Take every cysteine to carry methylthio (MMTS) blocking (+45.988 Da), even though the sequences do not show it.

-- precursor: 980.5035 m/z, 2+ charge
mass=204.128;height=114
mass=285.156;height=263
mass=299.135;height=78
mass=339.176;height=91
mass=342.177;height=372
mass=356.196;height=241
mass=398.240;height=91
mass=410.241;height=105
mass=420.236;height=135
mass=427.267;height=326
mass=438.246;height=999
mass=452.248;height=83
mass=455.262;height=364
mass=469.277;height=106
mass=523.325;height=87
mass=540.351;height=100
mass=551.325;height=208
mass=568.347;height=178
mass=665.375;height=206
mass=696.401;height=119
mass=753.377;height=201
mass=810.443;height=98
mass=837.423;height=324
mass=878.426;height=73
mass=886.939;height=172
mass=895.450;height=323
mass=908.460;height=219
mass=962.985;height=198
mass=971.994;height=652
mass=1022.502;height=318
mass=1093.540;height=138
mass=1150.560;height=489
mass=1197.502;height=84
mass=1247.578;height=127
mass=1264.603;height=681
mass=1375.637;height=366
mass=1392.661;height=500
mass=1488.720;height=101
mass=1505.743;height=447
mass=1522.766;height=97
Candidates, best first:
1. AVNGLLQNGANAGDNLPHGK [high]
Modified residues: none
Chemical formula: C82H134N28O28
Error: +0.1 ppm
Matched intensity: 91%
Backbone bonds with an ion: 14 of 19
Organism: Heligmosomoides polygyrus
Ion assignments: 438.246 y4+, 1264.603 y13+, 971.994 precursor-NH3++, 1392.661 y14+, 1150.560 y12+, 1505.743 y15+, 342.177 b4+, 1375.637 y14-NH3+, 455.262 b5+, 427.267 a5+, 837.423 y8+, 895.450 y18++, 1022.502 y10+, 285.156 b3+, 356.196 LQN internal, 908.460 y9+, 551.325 y5+, 665.375 y6+, 753.377 y15++, 568.347 b6+, 886.939 y18-NH3++, 1093.540 y11+, 420.236 y4-H2O+, 1247.578 y13-NH3+, 696.401 b7+, 469.277 LLQN internal, 1488.720 y15-NH3+, 540.351 a6+, 810.443 b8+, 1522.766 b16+, 398.240 NGLL internal

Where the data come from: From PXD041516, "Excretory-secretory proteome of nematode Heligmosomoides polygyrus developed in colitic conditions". Organism: Heligmosomoides polygyrus bakeri. Conditions of this sample: material: excretory-secretory products; time: L4 stage (6 days post infection). The peptides result from digestion with trypsin. MS/MS acquired on LTQ Orbitrap Elite.